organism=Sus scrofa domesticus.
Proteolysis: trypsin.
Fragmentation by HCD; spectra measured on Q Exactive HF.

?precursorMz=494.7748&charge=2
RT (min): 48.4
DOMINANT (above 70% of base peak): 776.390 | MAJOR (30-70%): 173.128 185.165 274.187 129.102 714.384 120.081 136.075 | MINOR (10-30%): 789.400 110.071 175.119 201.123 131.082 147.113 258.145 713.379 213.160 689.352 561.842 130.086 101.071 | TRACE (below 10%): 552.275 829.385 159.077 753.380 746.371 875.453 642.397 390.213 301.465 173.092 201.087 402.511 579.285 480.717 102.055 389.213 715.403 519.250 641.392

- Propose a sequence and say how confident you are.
  LVSGLESQR (prob. 0.99)

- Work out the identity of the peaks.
  101.071 is Imm-Q; 102.055 is Imm-E; 175.119 is y1; 185.165 is a2; 213.160 is b2; 258.145 is int. SGL; 390.213 is y3; 519.250 is y4; 689.352 is y6; 776.390 is y7; 875.453 is y8